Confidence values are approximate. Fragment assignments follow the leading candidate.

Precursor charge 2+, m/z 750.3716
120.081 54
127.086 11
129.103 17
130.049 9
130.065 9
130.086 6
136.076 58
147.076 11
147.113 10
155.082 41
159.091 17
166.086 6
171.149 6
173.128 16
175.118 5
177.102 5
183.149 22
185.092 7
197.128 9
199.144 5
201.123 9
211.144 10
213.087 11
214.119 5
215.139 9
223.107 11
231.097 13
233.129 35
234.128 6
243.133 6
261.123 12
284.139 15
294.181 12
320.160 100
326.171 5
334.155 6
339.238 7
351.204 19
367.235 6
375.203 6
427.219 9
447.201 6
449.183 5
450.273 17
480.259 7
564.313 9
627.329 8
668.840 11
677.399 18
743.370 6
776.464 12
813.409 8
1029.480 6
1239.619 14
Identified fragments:
| m/z | ion |
|---|---|
| 120.081 | immonium F |
| 129.103 | y1-H2O |
| 130.086 | y1-NH3 |
| 136.076 | immonium Y |
| 147.113 | y1 |
| 159.091 | immonium W |
| 233.129 | a2 |
| 261.123 | b2 |
| 294.181 | y2 |
| 427.219 | PITD internal |
| 449.183 | DWF internal |
| 480.259 | y3 |
| 627.329 | y4 |
| 668.840 | y10++ |
| 813.409 | y5 |
| 1029.480 | y7 |
| 1239.619 | y9 |
Putative peptide: YPPITDWFWFK
P(correct): 99%
Other contenders: none
Mods: none | Chemical formula: C79H98N14O16 | Calculated mass: 1498.7285 Da | Precursor mass error: +0.1 ppm | Share of listed intensity explained: 38% | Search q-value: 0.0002 | Protein match: Basigin (Bsg, P18572) | Taxon: Mus musculus | Neutral mass: 1498.729 Da

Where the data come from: Sample from Mus musculus. Proteolysis was carried out with trypsin. Instrument: Q Exactive HF; fragmentation: HCD.